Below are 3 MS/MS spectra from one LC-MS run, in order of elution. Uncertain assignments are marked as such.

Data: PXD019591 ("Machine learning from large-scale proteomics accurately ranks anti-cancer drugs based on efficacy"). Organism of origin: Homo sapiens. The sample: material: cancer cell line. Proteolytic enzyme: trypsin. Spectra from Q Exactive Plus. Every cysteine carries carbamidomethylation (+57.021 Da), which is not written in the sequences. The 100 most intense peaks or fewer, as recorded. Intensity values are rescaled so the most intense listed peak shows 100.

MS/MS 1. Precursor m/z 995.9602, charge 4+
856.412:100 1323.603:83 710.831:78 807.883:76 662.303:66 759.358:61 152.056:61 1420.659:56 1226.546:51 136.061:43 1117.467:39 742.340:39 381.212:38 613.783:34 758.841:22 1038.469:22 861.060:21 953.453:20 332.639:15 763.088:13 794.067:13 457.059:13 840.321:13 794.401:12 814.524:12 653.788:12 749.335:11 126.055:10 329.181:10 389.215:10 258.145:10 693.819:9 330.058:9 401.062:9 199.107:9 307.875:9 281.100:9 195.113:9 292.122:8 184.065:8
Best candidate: SEATAGRS[Phospho]PPTPTVTLGPDCPPPPPPPPPNNNNNNNSK, probability 0.30; SEAT[Phospho]AGRSPPTPTVTLGPDCPPPPPPPPPNNNNNNNSK, probability 0.15; S[Phospho]EATAGRSPPTPTVTLGPDCPPPPPPPPPNNNNNNNSK, probability 0.10
The fragments leave the site open.
Peak labels for the first candidate: 856.412 y16++ | 1323.603 y12+ | 710.831 y13++ | 807.883 y15++ | 662.303 y12++ | 759.358 y14++ | 1420.659 y13+ | 1226.546 y11+ | 1117.467 b11-H2O+ | 742.340 b8-H3PO4+ | 613.783 y11++ | 758.841 b15-NH3++ | 1038.469 b20++ | 953.453 y18++ | 840.321 b8+ | 653.788 y12-NH3++ | 389.215 PPPP internal | 199.107 PT internal | 195.113 PP internal

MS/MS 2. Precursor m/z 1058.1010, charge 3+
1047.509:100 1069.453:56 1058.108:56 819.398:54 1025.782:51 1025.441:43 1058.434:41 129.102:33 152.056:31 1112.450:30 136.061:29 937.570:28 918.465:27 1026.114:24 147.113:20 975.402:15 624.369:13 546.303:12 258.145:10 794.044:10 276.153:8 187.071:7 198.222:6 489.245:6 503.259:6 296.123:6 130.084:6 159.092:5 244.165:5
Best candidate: REFITGDVEPTDAESEWHS[Phospho]ENEEEEK, probability 0.85
Peak labels: 1047.509 b9+ | 819.398 b7+ | 1025.782 prec-H3PO4+++ 13C | 1025.441 prec-H3PO4+++ | 129.102 y1-H2O+ | 1112.450 y9-H3PO4+ | 918.465 b8+ | 1026.114 prec-H3PO4+++ 13C2 | 147.113 y1+ | 546.303 b4+ | 258.145 y2-H2O+ | 276.153 y2+ | 187.071 DA internal | 130.084 y1-NH3+ | 159.092 imm. W

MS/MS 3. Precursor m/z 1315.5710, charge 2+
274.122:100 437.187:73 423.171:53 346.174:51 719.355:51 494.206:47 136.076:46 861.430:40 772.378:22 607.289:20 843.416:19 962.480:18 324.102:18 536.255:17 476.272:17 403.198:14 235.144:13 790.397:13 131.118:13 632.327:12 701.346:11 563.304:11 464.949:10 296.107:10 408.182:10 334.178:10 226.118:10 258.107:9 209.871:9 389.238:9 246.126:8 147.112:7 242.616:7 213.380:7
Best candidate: LCYVALDFEQEMATAASS[Phospho]SSLEK, probability 0.75; LCYVALDFEQEMATAASSS[Phospho]SLEK, probability 0.10; LCYVALDFEQEMATAAS[Phospho]SSSLEK, probability 0.10
The fragments leave the site open.
Peak labels for the first candidate: 274.122 b2+ | 437.187 b3+ | 423.171 CYV internal | 719.355 y7-H3PO4+ | 494.206 CYVA internal | 136.076 imm. Y | 861.430 y9-H3PO4+ | 607.289 b5+ | 962.480 y10-H3PO4+ | 324.102 CY internal | 536.255 b4+ | 476.272 y4+ | 790.397 y8-H3PO4+ | 632.327 y6-H3PO4+ | 563.304 y5+ | 296.107 CY-CO internal | 334.178 YVA internal | 258.107 EQ internal | 389.238 y3+ | 246.126 a2+ | 147.112 y1+